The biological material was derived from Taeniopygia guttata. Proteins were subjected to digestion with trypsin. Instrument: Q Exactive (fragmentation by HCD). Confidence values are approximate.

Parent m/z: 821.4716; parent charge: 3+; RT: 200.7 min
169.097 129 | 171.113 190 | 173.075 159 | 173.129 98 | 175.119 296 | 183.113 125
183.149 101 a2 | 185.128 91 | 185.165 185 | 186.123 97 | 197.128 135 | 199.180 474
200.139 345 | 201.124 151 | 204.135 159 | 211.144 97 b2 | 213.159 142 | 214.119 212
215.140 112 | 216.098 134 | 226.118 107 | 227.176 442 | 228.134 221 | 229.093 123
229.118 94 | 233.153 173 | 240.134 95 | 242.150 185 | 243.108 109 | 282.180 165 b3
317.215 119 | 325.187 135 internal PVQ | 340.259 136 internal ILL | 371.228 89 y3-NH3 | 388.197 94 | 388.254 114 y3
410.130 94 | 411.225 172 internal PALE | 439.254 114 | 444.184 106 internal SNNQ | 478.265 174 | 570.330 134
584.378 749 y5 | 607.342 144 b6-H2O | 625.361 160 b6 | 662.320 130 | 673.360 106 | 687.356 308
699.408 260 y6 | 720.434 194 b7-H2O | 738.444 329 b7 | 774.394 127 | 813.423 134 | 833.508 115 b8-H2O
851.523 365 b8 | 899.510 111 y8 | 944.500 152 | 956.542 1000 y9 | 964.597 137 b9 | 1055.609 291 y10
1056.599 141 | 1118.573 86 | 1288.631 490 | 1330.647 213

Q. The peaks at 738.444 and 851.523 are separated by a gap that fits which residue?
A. Measured gap 113.079 versus residue mass 113.084: a match to leucine or isoleucine (L/I).

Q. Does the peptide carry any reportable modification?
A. No, none.

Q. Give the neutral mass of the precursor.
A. The calculation (m/z − 1.00728) × 3 returns 2461.393 Da.

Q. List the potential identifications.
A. LPALETILLSNNQVGSIDPVQLK (0.99)

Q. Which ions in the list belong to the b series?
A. b2, b3, b6, b7, b8 and b9.

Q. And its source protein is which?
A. Leucine-rich repeat-containing protein 40 (LRRC40, H0ZJ82), residues 521 to 543; it is shared, with other genes numbering 1.